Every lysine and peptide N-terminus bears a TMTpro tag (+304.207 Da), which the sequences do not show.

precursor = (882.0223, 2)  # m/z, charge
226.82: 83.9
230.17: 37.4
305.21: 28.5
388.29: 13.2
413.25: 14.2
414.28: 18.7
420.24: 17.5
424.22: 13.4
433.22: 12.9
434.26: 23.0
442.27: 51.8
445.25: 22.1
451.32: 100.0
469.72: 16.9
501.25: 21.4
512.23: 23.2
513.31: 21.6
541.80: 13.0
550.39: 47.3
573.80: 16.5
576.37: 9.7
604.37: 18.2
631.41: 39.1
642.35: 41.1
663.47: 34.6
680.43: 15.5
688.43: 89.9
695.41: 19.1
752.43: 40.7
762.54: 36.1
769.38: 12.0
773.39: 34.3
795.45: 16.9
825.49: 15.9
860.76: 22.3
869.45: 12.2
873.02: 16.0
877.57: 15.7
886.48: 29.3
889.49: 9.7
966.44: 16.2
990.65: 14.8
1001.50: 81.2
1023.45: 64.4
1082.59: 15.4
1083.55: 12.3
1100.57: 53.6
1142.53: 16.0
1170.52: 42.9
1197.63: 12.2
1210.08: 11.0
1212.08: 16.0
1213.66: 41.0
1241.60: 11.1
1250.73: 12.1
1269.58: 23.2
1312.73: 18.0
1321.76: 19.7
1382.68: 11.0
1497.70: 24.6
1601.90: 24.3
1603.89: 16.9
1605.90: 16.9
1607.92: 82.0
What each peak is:
* 451.32 = y1 +K
* 550.39 = y2 +V
* 663.47 = y3 +I
* 762.54 = y4 +V
* 877.57 = y5 +D
* 990.65 = y6 +L
* 1250.73 = y8 +EM
* 1321.76 = y9 +A
* 442.27 = b1 +H
* 513.31 = b2 +A
* 642.35 = b3 +E
* 773.39 = b4 +M
* 886.48 = b5 +L
* 1001.50 = b6 +D
* 501.25 = b6(2+)
* 1100.57 = b7 +V
* 1213.66 = b8 +I
* 1312.73 = b9 +V
* 414.28 = a1
* 873.02 = p-H2O(2+)
* 305.21 = intact tag
Possible sequences:
- HAEMLDVIVK - secure
Chemical formula: C67[13C]14H137N15[15N]4O21S
Explained intensity: 41%
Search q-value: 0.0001
Measured neutral mass: 1762.030 Da

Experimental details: Digestion of the proteins employed trypsin. Data were collected on Orbitrap Fusion Lumos.